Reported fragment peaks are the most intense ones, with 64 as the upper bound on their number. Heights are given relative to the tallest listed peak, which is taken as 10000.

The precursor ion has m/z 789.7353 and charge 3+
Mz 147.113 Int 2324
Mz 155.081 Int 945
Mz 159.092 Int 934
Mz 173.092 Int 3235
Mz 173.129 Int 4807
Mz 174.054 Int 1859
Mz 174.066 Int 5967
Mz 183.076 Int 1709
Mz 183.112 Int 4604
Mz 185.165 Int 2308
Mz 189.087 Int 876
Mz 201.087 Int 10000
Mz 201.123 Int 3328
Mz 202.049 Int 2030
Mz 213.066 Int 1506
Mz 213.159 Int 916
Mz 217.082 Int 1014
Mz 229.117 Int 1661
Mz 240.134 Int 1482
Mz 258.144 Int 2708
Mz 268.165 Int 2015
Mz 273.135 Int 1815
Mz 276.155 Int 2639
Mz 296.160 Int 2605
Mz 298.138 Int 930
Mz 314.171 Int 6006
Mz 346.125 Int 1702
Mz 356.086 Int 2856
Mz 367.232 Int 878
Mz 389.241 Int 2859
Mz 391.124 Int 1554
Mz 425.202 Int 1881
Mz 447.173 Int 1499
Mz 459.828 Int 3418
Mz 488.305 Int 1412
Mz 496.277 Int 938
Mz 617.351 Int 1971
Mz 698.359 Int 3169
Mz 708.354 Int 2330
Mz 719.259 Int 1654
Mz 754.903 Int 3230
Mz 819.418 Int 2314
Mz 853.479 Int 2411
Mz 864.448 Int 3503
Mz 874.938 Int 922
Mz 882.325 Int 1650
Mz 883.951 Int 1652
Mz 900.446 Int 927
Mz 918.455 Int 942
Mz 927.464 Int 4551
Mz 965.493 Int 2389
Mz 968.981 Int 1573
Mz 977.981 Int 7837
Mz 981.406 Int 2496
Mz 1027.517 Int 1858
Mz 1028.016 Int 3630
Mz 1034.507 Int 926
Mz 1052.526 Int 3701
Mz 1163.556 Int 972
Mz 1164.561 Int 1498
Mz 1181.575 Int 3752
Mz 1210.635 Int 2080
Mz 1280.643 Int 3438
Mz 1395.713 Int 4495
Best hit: EAIVTSEELGQDLEHVEVLQ[Deamidated]K, confident
Formula: C102H167N25O39; Monoisotopic mass: 2366.1853 Da; Protein: Spectrin alpha chain, non-erythrocytic 1 (SPTAN1, Q13813); Organism: Homo sapiens; Order not fixed by the main ion series: E1-A2, G10-Q11, D12-E14, H15-V16
Peak labels:
y1 147.113
y2 276.155
y3 389.241
y4 488.305
y5 617.351
y7 853.479
y10 1210.635
y12 1395.713
y12++ 698.359
y13++ 754.903
y14++ 819.418
y15++ 883.951
y16++ 927.464
y17++ 977.981
y18++ 1027.517
b2 201.087
b3 314.171
y2-H2O 258.144
y8-NH3 965.493
y15-H2O++ 874.938
y16-H2O++ 918.455
y17-H2O++ 968.981
b2-H2O 183.076
b3-H2O 296.160
b5-H2O 496.277
a2 173.092
int VT-CO 173.129
int VT-H2O 183.112
int IV-CO 185.165
int TS 189.087
int VT 201.123
int IV 213.159
int SE 217.082
int DL 229.117
int SEE 346.125
int TSEE 447.173
y18++ isotope 1028.016

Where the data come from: The sample derives from Homo sapiens. Sample details: strain: U2OS; material: whole cell lysate; method: SILAC (light vs heavy arginine), Q Exactive Top10 DDA. Enzyme: trypsin. The peptide ions were fragmented by HCD.